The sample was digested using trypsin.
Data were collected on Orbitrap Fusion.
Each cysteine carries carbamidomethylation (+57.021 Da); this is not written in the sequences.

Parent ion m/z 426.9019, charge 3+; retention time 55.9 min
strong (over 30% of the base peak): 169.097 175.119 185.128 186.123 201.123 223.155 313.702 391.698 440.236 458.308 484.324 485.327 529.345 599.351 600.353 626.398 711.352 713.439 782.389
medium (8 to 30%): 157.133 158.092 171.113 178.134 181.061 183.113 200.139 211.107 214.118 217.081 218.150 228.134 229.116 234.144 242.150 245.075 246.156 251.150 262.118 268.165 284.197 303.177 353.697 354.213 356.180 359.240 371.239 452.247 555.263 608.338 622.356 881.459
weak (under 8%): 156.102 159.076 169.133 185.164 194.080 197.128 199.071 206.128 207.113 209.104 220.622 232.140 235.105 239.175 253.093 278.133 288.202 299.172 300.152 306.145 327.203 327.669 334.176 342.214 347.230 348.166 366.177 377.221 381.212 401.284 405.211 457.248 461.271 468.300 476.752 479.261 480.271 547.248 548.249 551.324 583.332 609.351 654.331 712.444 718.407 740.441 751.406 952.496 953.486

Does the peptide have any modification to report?
The answer is no.

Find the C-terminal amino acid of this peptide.
That is arginine (R).

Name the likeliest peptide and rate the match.
NVIAVAGVDHAGR
P(correct): 0.99

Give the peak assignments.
{"y1-NH3": 158.09, "y1": 175.12, "a2": 186.12, "b2": 214.12, "y4++": 220.62, "y2": 232.14, "int. AVA": 242.15, "y5++": 278.13, "int. VIA": 284.20, "int. AVAG": 299.17, "y3": 303.18, "b3": 327.20, "y6++": 327.67, "y7++": 356.18, "b4-NH3": 381.21, "y8++": 391.70, "y4": 440.24, "y10++": 476.75, "b6-NH3": 551.32, "y5": 555.26, "b7-NH3": 608.34, "y6": 654.33, "y7": 711.35, "y8": 782.39, "y9": 881.46, "y10": 952.50}
Probable co-eluting peptide: LNPAVIAR (2+), giving b2 228.13, y2 246.16, y3 359.24, y4 458.31, y5 529.35, y6 626.40, y7 740.44